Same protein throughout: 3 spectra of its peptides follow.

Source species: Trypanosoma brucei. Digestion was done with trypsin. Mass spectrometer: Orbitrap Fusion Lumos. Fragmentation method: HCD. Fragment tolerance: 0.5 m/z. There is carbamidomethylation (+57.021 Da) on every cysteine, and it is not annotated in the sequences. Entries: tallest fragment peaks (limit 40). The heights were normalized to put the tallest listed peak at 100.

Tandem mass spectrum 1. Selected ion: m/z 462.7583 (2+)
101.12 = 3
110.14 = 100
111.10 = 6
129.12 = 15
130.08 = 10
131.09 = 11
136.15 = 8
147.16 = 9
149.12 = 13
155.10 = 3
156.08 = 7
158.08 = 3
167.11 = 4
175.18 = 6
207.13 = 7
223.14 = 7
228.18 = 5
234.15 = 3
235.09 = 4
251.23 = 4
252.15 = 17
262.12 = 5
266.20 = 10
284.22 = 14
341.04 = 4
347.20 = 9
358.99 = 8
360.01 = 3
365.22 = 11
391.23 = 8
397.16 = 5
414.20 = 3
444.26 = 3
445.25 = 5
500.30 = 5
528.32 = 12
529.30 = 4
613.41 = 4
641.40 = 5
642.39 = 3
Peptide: HNLYIHK
How sure: secure
Annotated peaks: 252.15 is b2; 129.12 is y1-H2O; 284.22 is y2; 528.32 is b4; 365.22 is b3; 266.20 is y2-H2O; 147.16 is y1; 347.20 is b3-H2O; 136.15 is imm(Y); 641.40 is b5; 397.16 is y3; 500.30 is a4; 235.09 is b2-NH3; 529.30 is b4 M+1; 613.41 is a5; 234.15 is b2-H2O

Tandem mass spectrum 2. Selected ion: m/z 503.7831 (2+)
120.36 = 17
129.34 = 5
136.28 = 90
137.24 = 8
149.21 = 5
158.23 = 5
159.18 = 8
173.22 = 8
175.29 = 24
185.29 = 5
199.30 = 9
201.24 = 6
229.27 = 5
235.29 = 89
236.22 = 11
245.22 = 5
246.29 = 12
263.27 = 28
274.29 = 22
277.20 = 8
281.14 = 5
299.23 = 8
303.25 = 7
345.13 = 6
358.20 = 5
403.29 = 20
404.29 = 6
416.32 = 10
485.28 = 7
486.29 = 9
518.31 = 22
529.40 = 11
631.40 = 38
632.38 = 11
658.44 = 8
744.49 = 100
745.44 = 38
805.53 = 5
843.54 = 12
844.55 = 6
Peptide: YVLLDEVR
How sure: secure
Annotated peaks: 744.49 is y6; 235.29 is a2; 745.44 is y6 M+1; 631.40 is y5; 263.27 is b2; 175.29 is y1; 274.29 is y2; 518.31 is y4; 403.29 is y3; 843.54 is y7; 632.38 is y5 M+1; 404.29 is y3 M+1; 844.55 is y7 M+1; 358.20 is b3-H2O; 245.22 is b2-H2O; 158.23 is y1-NH3

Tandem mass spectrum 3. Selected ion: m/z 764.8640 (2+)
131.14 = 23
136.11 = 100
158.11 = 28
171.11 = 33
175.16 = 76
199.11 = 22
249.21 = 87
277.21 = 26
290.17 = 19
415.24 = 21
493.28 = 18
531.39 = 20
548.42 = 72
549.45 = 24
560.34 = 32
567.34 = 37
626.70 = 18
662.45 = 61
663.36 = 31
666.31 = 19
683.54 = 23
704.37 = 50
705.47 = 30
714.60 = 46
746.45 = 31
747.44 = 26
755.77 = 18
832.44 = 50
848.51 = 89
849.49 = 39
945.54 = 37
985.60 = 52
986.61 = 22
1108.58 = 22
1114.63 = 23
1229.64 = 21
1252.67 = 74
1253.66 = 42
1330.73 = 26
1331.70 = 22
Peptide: YLGSYLQHYNDR
How sure: secure
Annotated peaks: 249.21 is a2; 175.16 is y1; 1252.67 is y10; 832.44 is y6; 704.37 is y5; 1253.66 is y10 M+1; 945.54 is y7; 567.34 is y4; 158.11 is y1-NH3; 277.21 is b2; 683.54 is y11 2+; 1108.58 is y8; 290.17 is y2; 755.77 is p-H2O 2+

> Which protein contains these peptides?
Uncharacterized protein (Tb11.01.3490, Q383B8).

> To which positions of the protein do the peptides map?
YLGSYLQHYNDR (37-48), YVLLDEVR (145-152), HNLYIHK (164-170).

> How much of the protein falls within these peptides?
27/238 residues (11%).